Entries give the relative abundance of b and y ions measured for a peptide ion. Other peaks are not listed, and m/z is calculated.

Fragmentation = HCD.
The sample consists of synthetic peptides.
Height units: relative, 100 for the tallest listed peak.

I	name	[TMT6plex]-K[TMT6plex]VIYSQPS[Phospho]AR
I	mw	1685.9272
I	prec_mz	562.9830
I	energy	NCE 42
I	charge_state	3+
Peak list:
peak 175.119 100 y1
peak 246.156 23 y2
peak 294.218 72 b1++
peak 343.752 97 b2++
peak 400.294 98 b3++
peak 481.826 58 b4++
peak 525.342 58 b5++
peak 587.428 14 b1
peak 589.371 45 b6++
peak 686.497 9 b2
peak 799.581 5 b3
peak 962.644 4 b4
peak 1049.676 4 b5
peak 1177.734 3 b6

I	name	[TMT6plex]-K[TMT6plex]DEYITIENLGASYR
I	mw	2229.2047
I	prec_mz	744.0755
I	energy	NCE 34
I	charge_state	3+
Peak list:
peak 175.119 35 y1
peak 294.218 4 b1++
peak 338.182 7 y2
peak 351.731 91 b2++
peak 416.252 100 b3++
peak 425.214 7 y3
peak 496.251 7 y4
peak 497.784 76 b4++
peak 553.273 33 y5
peak 554.326 41 b5++
peak 587.428 3 b1
peak 604.850 52 b6++
peak 661.392 17 b7++
peak 666.357 16 y6
peak 702.455 15 b2
peak 725.913 29 b8++
peak 780.400 37 y7
peak 782.935 20 b9++
peak 831.498 19 b3
peak 839.477 7 b10++
peak 867.988 4 b11++
peak 909.442 41 y8
peak 994.561 17 b4
peak 1022.527 27 y9
peak 1028.554 5 b14++
peak 1107.645 9 b5
peak 1123.574 44 y10
peak 1208.693 5 b6
peak 1236.658 12 y11
peak 1399.722 8 y12
peak 1528.764 9 y13
peak 1643.791 4 y14

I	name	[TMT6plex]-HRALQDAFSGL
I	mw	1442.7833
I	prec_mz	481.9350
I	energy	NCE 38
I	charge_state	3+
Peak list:
peak 132.102 25 y1
peak 189.123 15 y2
peak 262.169 1 b2++
peak 276.155 2 y3
peak 354.229 2 b4++
peak 367.229 1 b1
peak 418.259 5 b5++
peak 475.772 100 b6++
peak 511.291 41 b7++
peak 584.825 14 b8++
peak 628.341 7 b9++
peak 656.852 5 b10++
peak 950.537 4 b6
peak 1021.574 3 b7

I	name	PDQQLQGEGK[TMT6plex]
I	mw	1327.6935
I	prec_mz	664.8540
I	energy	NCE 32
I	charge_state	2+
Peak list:
peak 213.087 12 b2
peak 341.146 31 b3
peak 376.276 8 y1
peak 433.297 41 y2
peak 469.204 36 b4
peak 562.340 15 y3
peak 582.288 22 b5
peak 619.361 100 y4
peak 710.347 7 b6
peak 747.420 67 y5
peak 860.504 44 y6
peak 988.562 13 y7

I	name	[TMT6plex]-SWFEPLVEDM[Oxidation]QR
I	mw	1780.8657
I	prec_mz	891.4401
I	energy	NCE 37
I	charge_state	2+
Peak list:
peak 175.119 29 y1
peak 303.178 13 y2
peak 317.202 59 b1
peak 450.213 17 y3
peak 503.282 45 b2
peak 565.240 4 y4
peak 650.350 42 b3
peak 694.282 2 y5
peak 779.393 100 b4
peak 793.351 2 y6
peak 876.445 12 b5
peak 989.529 31 b6
peak 1003.488 12 y8
peak 1088.598 16 b7
peak 1132.530 2 y9
peak 1217.640 9 b8
peak 1279.599 3 y10
peak 1332.667 21 b9
peak 1465.678 2 y11